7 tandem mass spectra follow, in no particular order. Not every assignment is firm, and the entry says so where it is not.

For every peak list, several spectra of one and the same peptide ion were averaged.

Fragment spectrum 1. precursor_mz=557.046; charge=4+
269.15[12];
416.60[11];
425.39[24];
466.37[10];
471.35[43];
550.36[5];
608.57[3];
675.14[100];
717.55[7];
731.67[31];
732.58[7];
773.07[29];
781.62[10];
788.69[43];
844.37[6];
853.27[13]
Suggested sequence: HMDHENIVAIRDIIPPAQR 90%
Calculated monoisotopic mass: 2224.1535 Da
Stretches of unproven order: H1-M2, D3-H4, V8-I13, I14-P15, P16-R19
Matched peaks: b2 = 269.15 | y4 = 471.35 | y5-H2O = 550.36 | y12^2 = 675.14 | y13^2 = 731.67 | b13^2 = 773.07 | y14^2 = 788.69 | y15^2 = 853.27

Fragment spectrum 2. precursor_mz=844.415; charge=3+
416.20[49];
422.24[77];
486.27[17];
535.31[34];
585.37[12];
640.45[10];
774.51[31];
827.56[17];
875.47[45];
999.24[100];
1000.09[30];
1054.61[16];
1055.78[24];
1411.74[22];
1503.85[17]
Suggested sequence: FHHLPAVEPPTDHSGIEEYISR 60% or anything else 40%
Matched peaks: b3 = 422.24 | b4 = 535.31 | b14-H2O^2 or a7 = 774.51 | y18^2 = 999.24 | y19^2 = 1055.78 | y13 = 1503.85

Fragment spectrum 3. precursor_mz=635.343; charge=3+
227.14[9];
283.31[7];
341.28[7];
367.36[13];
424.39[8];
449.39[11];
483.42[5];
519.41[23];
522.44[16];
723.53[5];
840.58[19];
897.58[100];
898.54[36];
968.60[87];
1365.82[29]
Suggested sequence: GALAAGVPGELAGLHAAWSR 60% or anything else 40%
Matched peaks: b5-NH3 = 367.36 | b6-NH3 = 424.39 | y8^2 = 449.39 | y4 = 519.41 | b7-H2O = 522.44 | y14-H2O^2 = 723.53 | y7 = 840.58 | y8 = 897.58 | y8 isotope = 898.54 | y9 = 968.60

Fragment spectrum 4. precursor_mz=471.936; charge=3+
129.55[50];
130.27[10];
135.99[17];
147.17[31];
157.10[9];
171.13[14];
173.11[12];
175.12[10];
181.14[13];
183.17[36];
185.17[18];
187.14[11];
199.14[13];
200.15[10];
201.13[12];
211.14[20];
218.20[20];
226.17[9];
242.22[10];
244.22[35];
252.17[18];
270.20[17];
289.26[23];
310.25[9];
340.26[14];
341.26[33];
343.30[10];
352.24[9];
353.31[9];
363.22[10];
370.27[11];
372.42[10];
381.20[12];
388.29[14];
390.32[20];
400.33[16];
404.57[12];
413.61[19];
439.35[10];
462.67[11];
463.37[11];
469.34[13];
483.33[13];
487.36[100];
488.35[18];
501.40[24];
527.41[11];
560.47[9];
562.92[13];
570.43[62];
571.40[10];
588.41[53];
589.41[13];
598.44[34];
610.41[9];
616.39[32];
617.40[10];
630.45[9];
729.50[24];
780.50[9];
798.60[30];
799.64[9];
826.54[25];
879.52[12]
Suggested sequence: KGTTISPLEPTAAK 99%
Calculated monoisotopic mass: 1412.7875 Da
Stretches of unproven order: K1-T4
Matched peaks: y1 = 147.17 | y2 = 218.20 | y5^2 = 244.22 | b3-NH3 = 270.20 | y3 = 289.26 | b7^2 = 343.30 | b4-H2O = 370.27 | b4 = 388.29 | y4 = 390.32 | y5-H2O = 469.34 | b5-H2O = 483.33 | y5 = 487.36 | y5 isotope = 488.35 | b5 = 501.40 | b6-H2O = 570.43 | b6 = 588.41 | b6 isotope = 589.41 | y6 = 616.39 | y6 isotope = 617.40 | y7 = 729.50 | b8-H2O = 780.50 | b8 = 798.60 | b8 isotope = 799.64 | y8 = 826.54

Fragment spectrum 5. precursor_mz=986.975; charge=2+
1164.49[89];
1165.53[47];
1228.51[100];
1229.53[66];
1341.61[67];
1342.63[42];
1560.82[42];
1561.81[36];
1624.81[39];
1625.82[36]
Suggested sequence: GYQPSVISQTGLM(ox)EAYGR 60% or anything else 40%
Matched peaks: y11 = 1228.51 | y11 isotope = 1229.53 | y12 = 1341.61 | y12 isotope = 1342.63 | y15 = 1624.81 | y15 isotope = 1625.82

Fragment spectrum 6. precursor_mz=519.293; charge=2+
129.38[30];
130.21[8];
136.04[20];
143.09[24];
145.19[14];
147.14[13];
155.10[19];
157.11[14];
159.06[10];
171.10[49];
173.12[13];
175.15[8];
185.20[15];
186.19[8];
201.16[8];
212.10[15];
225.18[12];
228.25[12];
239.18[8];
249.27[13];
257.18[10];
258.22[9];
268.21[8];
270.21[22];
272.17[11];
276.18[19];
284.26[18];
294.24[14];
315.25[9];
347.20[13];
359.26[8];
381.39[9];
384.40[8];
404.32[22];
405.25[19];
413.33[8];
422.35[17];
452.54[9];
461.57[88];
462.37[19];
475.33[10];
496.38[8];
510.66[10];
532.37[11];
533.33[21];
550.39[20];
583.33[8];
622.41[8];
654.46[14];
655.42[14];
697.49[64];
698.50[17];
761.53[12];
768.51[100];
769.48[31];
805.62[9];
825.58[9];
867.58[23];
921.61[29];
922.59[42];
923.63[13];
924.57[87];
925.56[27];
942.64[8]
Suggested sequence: IGVAFQQFK 99%
Calculated monoisotopic mass: 1036.5706 Da
Stretches of unproven order: none
Matched peaks: y1 = 147.14 | b2 = 171.10 | b3 = 270.21 | y2 = 294.24 | y3-H2O = 404.32 | y3 = 422.35 | parent-H2O^2 = 510.66 | y4-NH3 = 533.33 | y4 = 550.39 | y5 = 697.49 | y5 isotope = 698.50 | y6 = 768.51 | y6 isotope = 769.48 | y7 = 867.58 | y8 = 924.57 | y8 isotope = 925.56

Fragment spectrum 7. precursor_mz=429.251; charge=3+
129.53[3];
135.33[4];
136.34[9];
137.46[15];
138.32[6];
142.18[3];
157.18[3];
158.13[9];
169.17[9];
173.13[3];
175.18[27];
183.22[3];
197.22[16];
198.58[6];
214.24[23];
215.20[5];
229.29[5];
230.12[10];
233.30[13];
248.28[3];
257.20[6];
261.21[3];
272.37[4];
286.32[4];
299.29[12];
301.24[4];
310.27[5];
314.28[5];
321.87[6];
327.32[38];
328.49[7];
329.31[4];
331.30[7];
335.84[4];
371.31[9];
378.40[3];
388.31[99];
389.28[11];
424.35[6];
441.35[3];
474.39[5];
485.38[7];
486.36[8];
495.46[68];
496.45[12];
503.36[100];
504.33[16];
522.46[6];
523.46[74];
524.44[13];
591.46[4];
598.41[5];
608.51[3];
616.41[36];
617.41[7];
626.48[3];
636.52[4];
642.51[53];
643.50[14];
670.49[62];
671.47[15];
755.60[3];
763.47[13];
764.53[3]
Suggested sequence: GRLPVFLDGGVR 99%
Calculated monoisotopic mass: 1284.7303 Da
Stretches of unproven order: G1-R2, G10-V11
Matched peaks: y1-NH3 = 158.13 | y1 = 175.18 | b2-NH3 = 197.22 | b2 = 214.24 | y2-NH3 = 257.20 | a3 = 299.29 | b3-NH3 = 310.27 | y3-NH3 = 314.28 | b3 = 327.32 | y3 = 331.30 | b6^2 = 335.84 | y4-NH3 = 371.31 | y4 = 388.31 | y4 isotope = 389.28 | b4 = 424.35 | y5-NH3 = 486.36 | a5 = 495.46 | y5 = 503.36 | y5 isotope = 504.33 | b5 = 523.46 | b5 isotope = 524.44 | y6 = 616.41 | y6 isotope = 617.41 | b6 = 670.49 | b6 isotope = 671.47 | y7 = 763.47 | y7 isotope = 764.53

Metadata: The sample originates from Zea mays. Fragmentation mode: HCD. Fragment m/z values are accurate only to about 0.5.